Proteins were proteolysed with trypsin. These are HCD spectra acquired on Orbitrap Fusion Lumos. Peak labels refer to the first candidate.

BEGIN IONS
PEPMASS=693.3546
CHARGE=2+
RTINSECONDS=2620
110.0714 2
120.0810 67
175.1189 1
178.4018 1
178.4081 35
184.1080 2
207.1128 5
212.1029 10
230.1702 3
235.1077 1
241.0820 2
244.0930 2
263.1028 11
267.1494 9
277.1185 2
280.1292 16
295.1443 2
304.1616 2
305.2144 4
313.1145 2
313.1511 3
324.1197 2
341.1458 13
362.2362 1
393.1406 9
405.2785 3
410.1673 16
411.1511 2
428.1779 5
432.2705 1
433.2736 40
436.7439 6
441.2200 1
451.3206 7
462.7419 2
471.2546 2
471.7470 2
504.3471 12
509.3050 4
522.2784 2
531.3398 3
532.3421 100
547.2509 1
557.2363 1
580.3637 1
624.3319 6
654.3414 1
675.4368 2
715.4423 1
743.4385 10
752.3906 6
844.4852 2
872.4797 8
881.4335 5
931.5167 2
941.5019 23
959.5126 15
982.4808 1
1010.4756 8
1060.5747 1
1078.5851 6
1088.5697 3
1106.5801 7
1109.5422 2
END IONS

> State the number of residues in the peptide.
It contains 9 residues.

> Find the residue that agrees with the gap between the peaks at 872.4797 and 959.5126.
The step is 87.0329; serine (S) has residue mass 87.0320 and matches it.

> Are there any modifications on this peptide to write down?
Yes; a TMTpro tag on the N-terminus.

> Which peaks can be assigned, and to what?
ion	m/z
y2	280.1292
b1	433.2736
b2	532.3421
b4	743.4385
b5	872.4797
b6	959.5126
b7	1106.5801
y2-NH3	263.1028
y3-NH3	410.1673
b6-H2O	941.5019
b7-H2O	1088.5697
a1	405.2785
a2	504.3471
a4	715.4423
a5	844.4852
a6	931.5167
a7	1078.5851
internal PN-CO	184.1080
internal SF-CO	207.1128
internal PN	212.1029
internal SF	235.1077
internal NE	244.0930
internal FF-CO	267.1494
internal FF	295.1443
internal PNE	341.1458
internal PNES	428.1779
imm(F)	120.0810
tag ion	305.2144

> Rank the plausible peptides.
{"[+304.2071]-QVPNESFFN": 0.99}

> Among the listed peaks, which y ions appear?
y2.

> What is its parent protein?
Nucleosome assembly protein 1-like 4 (NAP1L4, Q99733), residues 283 to 291.

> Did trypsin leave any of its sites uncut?
There are none.

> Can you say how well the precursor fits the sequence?
The computed m/z is 693.3547; the error is therefore -0.1 ppm.